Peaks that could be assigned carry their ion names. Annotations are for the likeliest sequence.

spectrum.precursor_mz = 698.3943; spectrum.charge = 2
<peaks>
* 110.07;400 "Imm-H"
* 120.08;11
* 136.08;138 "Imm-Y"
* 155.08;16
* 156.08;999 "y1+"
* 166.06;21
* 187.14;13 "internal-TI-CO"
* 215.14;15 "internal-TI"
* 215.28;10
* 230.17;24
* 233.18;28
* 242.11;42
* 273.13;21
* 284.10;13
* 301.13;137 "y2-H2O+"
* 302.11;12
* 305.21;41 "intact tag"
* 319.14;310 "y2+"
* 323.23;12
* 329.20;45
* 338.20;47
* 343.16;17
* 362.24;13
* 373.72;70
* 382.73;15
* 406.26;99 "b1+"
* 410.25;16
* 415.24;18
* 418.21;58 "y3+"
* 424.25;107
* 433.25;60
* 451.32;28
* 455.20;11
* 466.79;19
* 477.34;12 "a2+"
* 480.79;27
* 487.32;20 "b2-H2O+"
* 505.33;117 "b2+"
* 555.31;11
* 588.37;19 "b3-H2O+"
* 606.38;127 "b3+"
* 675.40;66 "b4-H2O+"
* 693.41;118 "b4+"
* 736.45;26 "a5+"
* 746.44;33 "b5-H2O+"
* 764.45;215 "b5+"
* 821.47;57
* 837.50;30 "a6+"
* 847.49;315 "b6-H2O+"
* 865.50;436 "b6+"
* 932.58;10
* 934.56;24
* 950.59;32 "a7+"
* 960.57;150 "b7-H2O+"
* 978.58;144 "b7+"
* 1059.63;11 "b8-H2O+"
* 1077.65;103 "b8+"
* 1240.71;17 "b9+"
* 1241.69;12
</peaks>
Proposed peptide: (tmtpro)-TVTSATIVYH - 99%
Precursor mass error: +0.7 ppm
Share of listed intensity explained: 84%
Bonds covered: 9 of 9
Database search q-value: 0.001
Species: Homo sapiens
Neutral mass: 1394.774 Da
Stretches of unproven order: none

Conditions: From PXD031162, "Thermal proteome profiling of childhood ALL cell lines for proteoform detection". Organism(s): Homo sapiens. Conditions of this sample: material: cells; health: childhood B cell precursor acute lymphoblastic leukemia; extract: soluble protein after heat treatment; fraction: 55. The enzyme used for digestion was trypsin. The measurements used Q Exactive HF as the mass spectrometer and HCD for fragmentation.